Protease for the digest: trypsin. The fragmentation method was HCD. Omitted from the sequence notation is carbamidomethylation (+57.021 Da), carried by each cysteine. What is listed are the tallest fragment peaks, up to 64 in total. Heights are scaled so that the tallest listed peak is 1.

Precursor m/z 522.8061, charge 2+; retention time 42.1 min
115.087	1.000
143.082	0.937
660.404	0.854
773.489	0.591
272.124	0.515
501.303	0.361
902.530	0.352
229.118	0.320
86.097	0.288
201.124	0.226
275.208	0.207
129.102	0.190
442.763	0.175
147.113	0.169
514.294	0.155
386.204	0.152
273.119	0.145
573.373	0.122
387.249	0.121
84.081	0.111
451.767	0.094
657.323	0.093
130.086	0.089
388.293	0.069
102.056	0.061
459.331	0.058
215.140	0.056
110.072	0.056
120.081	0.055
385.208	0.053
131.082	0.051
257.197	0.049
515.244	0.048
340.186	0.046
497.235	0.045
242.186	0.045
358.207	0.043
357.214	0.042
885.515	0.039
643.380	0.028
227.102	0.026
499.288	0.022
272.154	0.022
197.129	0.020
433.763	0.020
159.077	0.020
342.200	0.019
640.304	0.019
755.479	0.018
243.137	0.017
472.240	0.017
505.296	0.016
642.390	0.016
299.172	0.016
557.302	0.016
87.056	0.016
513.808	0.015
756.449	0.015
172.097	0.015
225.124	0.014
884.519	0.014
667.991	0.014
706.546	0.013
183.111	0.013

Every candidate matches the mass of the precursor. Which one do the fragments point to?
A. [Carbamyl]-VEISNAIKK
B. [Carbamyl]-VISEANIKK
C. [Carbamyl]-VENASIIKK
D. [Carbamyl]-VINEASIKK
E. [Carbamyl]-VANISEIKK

Best fit: A

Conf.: 0.99
Assigned peaks: a1 at 115.087, b1 at 143.082, y6 at 660.404, y7 at 773.489, b2 at 272.124, y8 at 902.530, imm(L/I) at 86.097, int(IS) at 201.124, y2 at 275.208, y1-H2O at 129.102, y8-H2O^2+ at 442.763, y1 at 147.113, parent-NH3^2+ at 514.294, int(ISNA) at 386.204, int(SNA) at 273.119, y5 at 573.373, y7^2+ at 387.249, imm(K-NH3) at 84.081, y8^2+ at 451.767, b6 at 657.323, y1-NH3 at 130.086, y3 at 388.293, imm(E) at 102.056, y4 at 459.331, b3 at 385.208, y2-H2O at 257.197, int(IK) at 242.186, a3 at 357.214, y6-NH3 at 643.380, y7-H2O at 755.479, b4 at 472.240, y6-H2O at 642.390, int(NAI) at 299.172, imm(N) at 87.056, y8-H2O at 884.519, int(IS-H2O) at 183.111